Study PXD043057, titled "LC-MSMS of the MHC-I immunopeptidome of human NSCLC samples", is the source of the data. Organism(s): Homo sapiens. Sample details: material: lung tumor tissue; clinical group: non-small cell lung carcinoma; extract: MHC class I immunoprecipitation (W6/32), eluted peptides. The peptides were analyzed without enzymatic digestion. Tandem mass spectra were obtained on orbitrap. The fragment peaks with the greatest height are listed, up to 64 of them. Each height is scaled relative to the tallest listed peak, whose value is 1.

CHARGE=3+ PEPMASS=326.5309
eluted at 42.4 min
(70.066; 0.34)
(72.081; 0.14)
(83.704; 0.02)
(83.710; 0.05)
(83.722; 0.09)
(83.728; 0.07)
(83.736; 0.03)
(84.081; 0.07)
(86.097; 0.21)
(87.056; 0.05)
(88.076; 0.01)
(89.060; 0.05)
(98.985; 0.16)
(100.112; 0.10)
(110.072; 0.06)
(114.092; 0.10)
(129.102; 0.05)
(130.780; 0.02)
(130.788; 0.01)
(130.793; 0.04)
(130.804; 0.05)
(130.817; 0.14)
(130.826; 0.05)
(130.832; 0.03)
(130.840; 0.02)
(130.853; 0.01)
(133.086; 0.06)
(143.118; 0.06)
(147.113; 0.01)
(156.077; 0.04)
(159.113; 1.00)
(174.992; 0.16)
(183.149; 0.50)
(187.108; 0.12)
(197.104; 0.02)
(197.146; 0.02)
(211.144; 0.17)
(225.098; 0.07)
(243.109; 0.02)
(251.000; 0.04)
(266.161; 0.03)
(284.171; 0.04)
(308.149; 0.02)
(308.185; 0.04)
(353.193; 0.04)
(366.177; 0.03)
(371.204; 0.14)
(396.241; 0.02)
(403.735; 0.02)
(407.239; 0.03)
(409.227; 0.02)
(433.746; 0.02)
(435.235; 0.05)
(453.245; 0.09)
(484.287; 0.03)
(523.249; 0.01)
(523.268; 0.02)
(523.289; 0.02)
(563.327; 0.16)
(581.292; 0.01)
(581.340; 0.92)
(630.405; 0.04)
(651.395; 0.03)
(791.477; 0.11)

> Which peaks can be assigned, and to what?
147.113 y1 +K; 284.171 y2 +H; 371.204 y3 +S; 484.287 y4 +I; 581.340 y5 +P; 791.477 y7 +PL; 396.241 y7++; 187.108 b2 +SV; 129.102 y1-H2O; 266.161 y2-H2O; 353.193 y3-H2O; 563.327 y5-H2O; 407.239 b8-H2O++; 159.113 a2; 183.149 internal-PL-CO; 197.104 internal-SH-CO; 211.144 internal-PL; 225.098 internal-SH; 435.235 internal-PISH; 70.066 Imm-P; 72.081 Imm-V; 84.081 Imm-K-NH3; 86.097 Imm-L/I; 110.072 Imm-H

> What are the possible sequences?
SVPLPISHK, high